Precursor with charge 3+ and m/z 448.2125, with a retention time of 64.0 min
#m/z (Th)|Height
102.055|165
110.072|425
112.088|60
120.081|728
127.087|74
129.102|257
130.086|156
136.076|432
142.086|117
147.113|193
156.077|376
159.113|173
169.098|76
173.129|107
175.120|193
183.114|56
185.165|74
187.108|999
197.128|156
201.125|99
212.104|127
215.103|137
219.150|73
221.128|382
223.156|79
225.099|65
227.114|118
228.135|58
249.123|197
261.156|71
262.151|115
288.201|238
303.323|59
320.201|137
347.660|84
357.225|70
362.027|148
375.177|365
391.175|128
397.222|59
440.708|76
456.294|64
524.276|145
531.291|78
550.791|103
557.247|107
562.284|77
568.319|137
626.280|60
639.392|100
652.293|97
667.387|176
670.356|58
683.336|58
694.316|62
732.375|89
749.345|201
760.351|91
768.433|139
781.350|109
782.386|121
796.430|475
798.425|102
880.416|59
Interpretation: DVTFVSHC(+57.02)GIAH - firm, 99%
Modified residues: carbamidomethylation on C8 | Formula: C58H87N17O18S | Monoisotopic mass: 1341.6136 Da | Mass error: +1.6 ppm | Neutral mass: 1341.616 Da | Cleavage: one end was not made by the enzyme | Residues the ladder does not order: D1-V2, T3-F4, G9-I10
Peak annotations:
187.11 → a2
120.08 → F immonium
110.07 → H immonium
156.08 → y1
215.10 → b2
391.18 → y7^2
227.11 → y2
781.35 → y7
557.25 → y5
347.66 → y6^2
562.28 → b5
440.71 → y8^2
694.32 → y6
397.22 → y4
880.42 → y8

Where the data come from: Enzyme used for proteolysis: trypsin. Fragmented using HCD.